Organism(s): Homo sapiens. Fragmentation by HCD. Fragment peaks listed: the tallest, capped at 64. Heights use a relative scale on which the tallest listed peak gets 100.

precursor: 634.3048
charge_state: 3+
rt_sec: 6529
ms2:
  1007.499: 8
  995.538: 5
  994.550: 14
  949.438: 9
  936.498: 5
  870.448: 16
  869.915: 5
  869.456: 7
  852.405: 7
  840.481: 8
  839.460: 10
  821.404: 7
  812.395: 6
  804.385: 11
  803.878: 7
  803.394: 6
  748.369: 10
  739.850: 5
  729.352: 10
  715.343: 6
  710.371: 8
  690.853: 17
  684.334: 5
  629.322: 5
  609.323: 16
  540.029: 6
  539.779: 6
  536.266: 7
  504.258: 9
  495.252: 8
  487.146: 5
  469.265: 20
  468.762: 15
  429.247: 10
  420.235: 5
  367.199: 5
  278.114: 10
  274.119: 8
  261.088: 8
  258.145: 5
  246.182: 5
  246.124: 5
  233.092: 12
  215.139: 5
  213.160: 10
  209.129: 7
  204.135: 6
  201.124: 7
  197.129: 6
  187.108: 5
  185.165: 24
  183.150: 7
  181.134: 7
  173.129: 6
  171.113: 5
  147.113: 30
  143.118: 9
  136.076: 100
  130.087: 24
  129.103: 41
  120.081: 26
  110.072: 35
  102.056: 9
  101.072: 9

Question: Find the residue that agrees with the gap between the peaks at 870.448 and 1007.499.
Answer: Observed difference: 137.051. Matching residue: histidine (H). Residue mass: 137.059.

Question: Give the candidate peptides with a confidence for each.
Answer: YNQDYPIHSVEDRHK, probability 0.99

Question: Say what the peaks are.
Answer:
mz,ion
101.072,imm(Q)
102.056,imm(E)
110.072,imm(H)
129.103,y(1)-H2O
130.087,y(1)-NH3
136.076,imm(Y)
147.113,y(1)
187.108,int SV
261.088,b(2)-NH3
278.114,b(2)
495.252,y(8)-H2O++
504.258,y(8)++
609.323,y(10)++
684.334,y(5)
690.853,y(11)++
739.850,y(12)-NH3++
748.369,y(12)++
803.394,y(13)-H2O++
803.878,y(13)-NH3++
804.385,y(13)-NH3++ isotope
812.395,y(13)++
870.448,y(7)
1007.499,y(8)